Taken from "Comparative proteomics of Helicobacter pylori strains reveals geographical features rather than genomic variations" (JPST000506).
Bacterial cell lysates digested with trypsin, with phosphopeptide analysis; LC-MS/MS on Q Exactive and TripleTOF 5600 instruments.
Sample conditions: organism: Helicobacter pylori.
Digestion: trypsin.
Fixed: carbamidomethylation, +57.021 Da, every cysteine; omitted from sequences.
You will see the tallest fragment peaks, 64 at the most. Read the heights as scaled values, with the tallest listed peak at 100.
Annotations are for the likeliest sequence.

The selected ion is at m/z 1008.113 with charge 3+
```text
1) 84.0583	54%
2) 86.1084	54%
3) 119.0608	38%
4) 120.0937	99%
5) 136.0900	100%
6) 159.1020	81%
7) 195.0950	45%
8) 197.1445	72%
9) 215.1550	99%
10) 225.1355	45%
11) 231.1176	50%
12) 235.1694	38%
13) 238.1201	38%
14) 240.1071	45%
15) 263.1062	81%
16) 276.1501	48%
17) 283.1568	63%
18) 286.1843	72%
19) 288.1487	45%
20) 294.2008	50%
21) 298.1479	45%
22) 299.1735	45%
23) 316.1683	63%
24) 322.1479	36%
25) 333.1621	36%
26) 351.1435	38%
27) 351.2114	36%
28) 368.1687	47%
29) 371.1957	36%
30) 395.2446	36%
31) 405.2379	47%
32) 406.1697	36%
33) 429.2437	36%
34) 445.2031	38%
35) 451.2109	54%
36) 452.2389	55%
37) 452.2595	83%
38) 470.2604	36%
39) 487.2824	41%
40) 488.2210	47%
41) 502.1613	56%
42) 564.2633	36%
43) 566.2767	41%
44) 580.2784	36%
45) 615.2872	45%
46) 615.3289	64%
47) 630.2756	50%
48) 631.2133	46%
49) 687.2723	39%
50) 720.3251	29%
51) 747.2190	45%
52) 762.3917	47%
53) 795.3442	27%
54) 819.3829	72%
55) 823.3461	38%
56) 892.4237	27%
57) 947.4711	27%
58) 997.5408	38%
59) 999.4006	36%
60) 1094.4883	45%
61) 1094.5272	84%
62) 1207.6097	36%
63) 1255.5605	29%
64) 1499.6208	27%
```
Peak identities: 395.2446 y3, 452.2595 y4, 615.3289 y5, 762.3917 y6, 819.3829 y7, 947.4711 y8, 1094.5272 y9, 1207.6097 y10, 892.4237 y14(2+), 263.1062 b2, 720.3251 b6, 445.2031 b4-18
ID: FDVTEQEQM(ox)DWVYQLFQGFYGTFK
Reliability: 90%
Runners-up: nothing close
Matched intensity: 20% | Bond coverage: 11 of 23 | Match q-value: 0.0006 | Stretches of unproven order: F1-D2, V3-Q6, E7-D10, W11-Q14, T22-K24